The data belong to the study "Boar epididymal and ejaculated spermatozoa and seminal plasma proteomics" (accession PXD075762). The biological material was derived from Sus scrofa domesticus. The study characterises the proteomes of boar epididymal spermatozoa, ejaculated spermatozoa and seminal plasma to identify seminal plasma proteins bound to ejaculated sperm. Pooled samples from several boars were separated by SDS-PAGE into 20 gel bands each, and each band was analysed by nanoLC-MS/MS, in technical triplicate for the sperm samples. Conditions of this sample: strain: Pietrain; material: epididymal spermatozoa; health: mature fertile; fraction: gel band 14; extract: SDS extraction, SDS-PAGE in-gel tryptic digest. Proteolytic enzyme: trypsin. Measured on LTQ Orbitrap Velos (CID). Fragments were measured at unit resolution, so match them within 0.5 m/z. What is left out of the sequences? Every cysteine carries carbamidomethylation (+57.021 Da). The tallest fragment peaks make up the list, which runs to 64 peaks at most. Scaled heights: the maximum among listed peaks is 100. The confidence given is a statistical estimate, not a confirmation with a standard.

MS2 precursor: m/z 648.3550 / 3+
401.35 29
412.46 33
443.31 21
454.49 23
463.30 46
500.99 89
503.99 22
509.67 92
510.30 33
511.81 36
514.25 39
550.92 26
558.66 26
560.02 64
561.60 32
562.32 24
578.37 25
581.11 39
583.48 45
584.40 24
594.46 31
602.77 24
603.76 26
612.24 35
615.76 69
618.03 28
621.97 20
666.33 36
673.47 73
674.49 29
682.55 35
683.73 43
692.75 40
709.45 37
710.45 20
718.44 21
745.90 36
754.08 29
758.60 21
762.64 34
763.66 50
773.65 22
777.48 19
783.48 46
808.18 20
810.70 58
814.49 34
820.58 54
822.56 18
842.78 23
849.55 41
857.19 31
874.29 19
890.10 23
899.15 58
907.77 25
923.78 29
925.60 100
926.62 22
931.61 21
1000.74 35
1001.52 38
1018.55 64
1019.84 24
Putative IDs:
1) SPKVPSITDPTFIDQAVK, 0.99
Theoretical neutral mass: 1942.0411 Da
Precursor mass error: +1.0 ppm
Intensity explained: 35%
Precursor neutral mass: 1942.043 Da
Cleavage: one end was not made by the enzyme
Fragment ions:
* 673.47 = y6
* 820.58 = y7
* 1018.55 = y9
* 618.03 = y11 2+
* 412.46 = b4
* 709.45 = b7
* 810.70 = b8
* 925.60 = b9
* 463.30 = b9 2+
* 511.81 = b10 2+
* 562.32 = b11 2+
* 692.75 = b13 2+
* 849.55 = b16 2+
* 899.15 = b17 2+
* 578.37 = b6-H2O
* 454.49 = b9-H2O 2+
* 890.10 = b17-H2O 2+
* 710.45 = b7 isotope
* 926.62 = b9 isotope